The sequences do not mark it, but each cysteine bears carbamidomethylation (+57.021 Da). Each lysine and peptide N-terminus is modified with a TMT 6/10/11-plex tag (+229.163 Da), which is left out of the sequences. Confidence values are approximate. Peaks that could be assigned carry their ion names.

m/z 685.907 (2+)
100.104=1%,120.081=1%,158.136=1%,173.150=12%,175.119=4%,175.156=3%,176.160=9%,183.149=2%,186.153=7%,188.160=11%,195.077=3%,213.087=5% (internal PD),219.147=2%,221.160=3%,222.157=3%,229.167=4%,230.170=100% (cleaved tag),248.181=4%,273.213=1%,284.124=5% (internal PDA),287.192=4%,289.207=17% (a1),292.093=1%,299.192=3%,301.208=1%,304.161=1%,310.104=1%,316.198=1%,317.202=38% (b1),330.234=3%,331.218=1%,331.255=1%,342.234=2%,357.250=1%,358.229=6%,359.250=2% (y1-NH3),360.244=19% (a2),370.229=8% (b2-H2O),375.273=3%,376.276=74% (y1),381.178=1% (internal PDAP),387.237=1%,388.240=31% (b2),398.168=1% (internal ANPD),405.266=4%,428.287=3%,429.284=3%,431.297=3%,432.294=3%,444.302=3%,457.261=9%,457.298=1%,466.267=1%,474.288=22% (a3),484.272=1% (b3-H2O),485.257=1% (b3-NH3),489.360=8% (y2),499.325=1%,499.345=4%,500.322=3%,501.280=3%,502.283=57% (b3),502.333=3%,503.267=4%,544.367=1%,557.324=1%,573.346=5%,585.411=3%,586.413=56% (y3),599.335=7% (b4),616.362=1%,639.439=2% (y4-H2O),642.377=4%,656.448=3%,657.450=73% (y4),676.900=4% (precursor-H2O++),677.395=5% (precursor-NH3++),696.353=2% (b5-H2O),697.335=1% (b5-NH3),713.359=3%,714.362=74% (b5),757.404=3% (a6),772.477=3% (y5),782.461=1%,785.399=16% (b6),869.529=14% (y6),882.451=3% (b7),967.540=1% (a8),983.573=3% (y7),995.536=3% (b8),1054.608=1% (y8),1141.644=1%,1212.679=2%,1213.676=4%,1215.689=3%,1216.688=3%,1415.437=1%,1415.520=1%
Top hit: SANPDAPIK (0.99)
Explained intensity: 78%
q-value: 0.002
Cleavage: one end was not made by the enzyme

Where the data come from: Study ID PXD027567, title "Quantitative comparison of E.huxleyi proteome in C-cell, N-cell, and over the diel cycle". Derived from Emiliania huxleyi. The peptides come from proteins digested with trypsin. The measurements used Q Exactive HF as the mass spectrometer and HCD for fragmentation.